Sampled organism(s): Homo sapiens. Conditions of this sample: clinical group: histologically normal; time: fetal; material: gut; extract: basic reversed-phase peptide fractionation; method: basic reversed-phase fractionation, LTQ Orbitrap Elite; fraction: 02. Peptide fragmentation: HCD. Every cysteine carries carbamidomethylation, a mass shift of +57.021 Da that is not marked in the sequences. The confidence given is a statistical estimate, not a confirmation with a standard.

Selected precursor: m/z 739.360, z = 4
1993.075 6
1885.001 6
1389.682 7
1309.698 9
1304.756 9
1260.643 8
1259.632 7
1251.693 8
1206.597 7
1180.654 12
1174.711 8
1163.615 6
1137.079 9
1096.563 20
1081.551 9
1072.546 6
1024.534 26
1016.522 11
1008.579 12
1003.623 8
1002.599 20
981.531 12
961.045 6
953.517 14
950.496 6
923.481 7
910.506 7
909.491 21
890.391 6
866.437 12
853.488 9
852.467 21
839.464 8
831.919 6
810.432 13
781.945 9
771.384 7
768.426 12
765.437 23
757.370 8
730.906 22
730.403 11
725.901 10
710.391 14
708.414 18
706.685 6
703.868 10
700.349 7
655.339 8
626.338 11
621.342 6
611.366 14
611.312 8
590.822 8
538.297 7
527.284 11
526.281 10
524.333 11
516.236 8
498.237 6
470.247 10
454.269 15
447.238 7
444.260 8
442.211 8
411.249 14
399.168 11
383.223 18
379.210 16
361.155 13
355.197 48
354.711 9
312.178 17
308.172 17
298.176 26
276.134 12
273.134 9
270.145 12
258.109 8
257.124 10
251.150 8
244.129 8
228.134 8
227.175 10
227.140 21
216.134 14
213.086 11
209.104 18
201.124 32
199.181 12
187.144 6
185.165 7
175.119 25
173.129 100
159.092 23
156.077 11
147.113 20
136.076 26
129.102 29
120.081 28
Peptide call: SLSTFQQMWISKQEYDESGPSIVHR isolated at M+1
Reliability: good, 90%
Molecular formula: C130H197N35O42S; Calculated monoisotopic mass: 2952.4076 Da; Backbone bonds with an ion: 9 of 24; Residues whose order the peaks leave open: S1-L2, S3-E17
Identified fragments:
173.129,a2
355.197,int(GPSI)
201.124,b2
120.081,immonium F
298.176,int(PSI)
136.076,immonium Y
175.119,y1
159.092,immonium W
765.437,y7
852.467,y8
383.223,y7²⁺
708.414,y6
312.178,y2
411.249,y3
611.366,y5
270.145,b3-H2O
524.333,y4
354.711,y6²⁺